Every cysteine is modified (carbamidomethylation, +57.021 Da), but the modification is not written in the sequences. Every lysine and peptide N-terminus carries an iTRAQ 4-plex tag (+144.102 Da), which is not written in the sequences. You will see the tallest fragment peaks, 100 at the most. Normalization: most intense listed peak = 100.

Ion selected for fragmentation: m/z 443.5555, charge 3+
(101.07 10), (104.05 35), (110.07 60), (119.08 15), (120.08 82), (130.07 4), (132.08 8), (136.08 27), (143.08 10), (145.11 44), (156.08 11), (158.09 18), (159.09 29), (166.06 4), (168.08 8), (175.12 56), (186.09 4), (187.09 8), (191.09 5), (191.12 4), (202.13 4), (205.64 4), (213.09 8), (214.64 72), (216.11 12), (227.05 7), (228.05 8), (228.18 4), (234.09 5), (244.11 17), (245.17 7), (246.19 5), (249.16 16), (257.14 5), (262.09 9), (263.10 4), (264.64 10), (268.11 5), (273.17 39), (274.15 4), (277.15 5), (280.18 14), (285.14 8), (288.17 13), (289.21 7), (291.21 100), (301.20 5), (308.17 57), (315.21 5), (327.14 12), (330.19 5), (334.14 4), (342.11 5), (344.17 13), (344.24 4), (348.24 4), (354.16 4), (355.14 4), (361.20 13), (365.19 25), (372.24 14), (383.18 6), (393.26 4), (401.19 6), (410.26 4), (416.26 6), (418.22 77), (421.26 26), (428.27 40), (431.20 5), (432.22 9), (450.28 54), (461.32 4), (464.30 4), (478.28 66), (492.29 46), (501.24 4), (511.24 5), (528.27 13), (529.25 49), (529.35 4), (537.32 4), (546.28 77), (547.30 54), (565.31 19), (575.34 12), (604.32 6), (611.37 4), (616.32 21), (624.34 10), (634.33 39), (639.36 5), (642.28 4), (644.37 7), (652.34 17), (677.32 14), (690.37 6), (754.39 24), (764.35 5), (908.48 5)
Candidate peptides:
#1 YGLSSMQGWR [firm, 99%]
Modified residues: only the fixed ones; Formula: C56[13C]3H89N16[15N]O16S; Matched intensity: 49%; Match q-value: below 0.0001; Order not shown by the fragments: none
Peak identities: [(418.22, "y_3"), (546.28, "y_4"), (478.28, "b_3"), (308.17, "b_1"), (175.12, "y_1"), (450.28, "a_3"), (547.30, "b_4-18"), (529.25, "y_4-17"), (145.11, "intact tag"), (634.33, "b_5-18"), (104.05, "immonium M"), (159.09, "immonium W"), (136.08, "immonium Y"), (365.19, "b_2"), (565.31, "b_4"), (158.09, "y_1-17"), (652.34, "b_5"), (244.11, "int. GW"), (280.18, "a_1"), (677.32, "y_5"), (344.17, "y_2-17"), (361.20, "y_2"), (528.27, "y_4-18"), (216.11, "int. GW-28"), (101.07, "immonium Q"), (624.34, "a_5"), (401.19, "y_3-17"), (764.35, "y_6"), (537.32, "a_4"), (186.09, "int. QG")]

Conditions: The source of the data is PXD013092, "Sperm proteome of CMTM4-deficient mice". In terms of species, the sample is from Mus musculus. Sample conditions: material: sperm; itraq mix: Cmtm4 knockout and wild type. Digest: trypsin. The measurements were made on Q Exactive.